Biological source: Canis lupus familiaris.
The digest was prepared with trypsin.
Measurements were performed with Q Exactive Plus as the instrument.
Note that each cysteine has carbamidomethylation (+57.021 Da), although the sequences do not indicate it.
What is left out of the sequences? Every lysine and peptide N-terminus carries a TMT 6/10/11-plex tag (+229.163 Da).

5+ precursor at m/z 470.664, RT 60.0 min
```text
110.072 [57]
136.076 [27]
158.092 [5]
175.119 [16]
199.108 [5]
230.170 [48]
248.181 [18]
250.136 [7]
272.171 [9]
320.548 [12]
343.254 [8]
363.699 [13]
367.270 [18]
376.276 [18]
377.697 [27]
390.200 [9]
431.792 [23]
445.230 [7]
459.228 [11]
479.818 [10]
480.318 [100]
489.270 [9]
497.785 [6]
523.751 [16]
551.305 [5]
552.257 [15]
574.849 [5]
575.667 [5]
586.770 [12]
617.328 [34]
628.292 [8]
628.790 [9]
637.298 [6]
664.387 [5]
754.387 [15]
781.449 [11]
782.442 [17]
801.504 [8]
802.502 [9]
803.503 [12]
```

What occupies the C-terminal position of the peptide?
Lysine, i.e. K.

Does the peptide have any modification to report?
No, nothing to report.

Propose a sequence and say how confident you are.
CVQHYEGSTVPEKK
ID confidence: 99%

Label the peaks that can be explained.
imm. H: 110.072
imm. Y: 136.076
intact tag: 230.170
y4+++: 320.548
y2++: 367.270
y1: 376.276
b4++: 377.697
b1: 390.200
y3++: 431.792
b5++: 459.228
y4++: 480.318
b2: 489.270
b6++: 523.751
b7++: 552.257
b8-H2O++: 586.770
b3: 617.328
b9-H2O++: 637.298
b4: 754.387

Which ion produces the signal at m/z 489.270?
What appears at m/z 489.270 is b2, namely the first 2 residues (CV), charge 1+.